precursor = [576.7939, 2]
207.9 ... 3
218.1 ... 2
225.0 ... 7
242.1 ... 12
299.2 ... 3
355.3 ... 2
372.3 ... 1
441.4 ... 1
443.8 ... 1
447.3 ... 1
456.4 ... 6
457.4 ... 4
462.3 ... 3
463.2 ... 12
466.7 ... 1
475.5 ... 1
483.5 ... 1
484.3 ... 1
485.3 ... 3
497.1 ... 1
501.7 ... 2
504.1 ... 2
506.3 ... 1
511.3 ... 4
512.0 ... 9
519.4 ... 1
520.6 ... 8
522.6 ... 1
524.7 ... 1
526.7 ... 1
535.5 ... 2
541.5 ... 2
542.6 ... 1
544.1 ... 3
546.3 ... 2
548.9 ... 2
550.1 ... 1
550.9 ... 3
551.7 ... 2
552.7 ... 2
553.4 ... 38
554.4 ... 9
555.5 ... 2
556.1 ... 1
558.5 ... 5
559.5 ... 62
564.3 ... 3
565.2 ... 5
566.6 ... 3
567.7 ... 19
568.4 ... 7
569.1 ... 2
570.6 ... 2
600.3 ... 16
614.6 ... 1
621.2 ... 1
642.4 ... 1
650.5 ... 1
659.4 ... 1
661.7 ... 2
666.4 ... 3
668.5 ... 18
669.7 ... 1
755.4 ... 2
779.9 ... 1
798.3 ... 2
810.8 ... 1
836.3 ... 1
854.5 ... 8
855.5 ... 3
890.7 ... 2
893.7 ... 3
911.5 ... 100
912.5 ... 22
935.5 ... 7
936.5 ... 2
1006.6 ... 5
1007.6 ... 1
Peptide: LQGWDPTHAK (prob. 99%)
Elemental formula: C52H77N15O15
Precursor mass error: +0.8 ppm
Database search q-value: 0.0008
Residues the ladder does not order: P6-T7
Ions assigned:
- 911.5: y8+
- 553.4: y5+
- 912.5: y8+ isotope
- 567.7: parent-H2O++
- 668.5: y6+
- 600.3: b5+
- 242.1: b2+
- 554.4: y5+ isotope
- 854.5: y7+
- 520.6: y9++
- 935.5: b8+
- 1006.6: b9+
- 299.2: b3+
- 855.5: y7+ isotope
- 485.3: b4+
- 355.3: y3+
- 535.5: y5-H2O+
- 936.5: b8+ isotope
- 1007.6: b9+ isotope

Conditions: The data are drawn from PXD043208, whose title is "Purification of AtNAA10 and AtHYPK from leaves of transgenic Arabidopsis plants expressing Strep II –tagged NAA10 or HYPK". The sample was taken from Arabidopsis thaliana. Conditions of this sample: material: leaf; time: 6 weeks after germination; medium: soil, short-day; extract: Strep-Tactin XT affinity pull-down eluate. Peptides were generated by digestion with trypsin. Fragmentation was carried out by CID, with Q Exactive HF as the instrument. Low-resolution MS/MS; allow 0.5 m/z on fragment masses.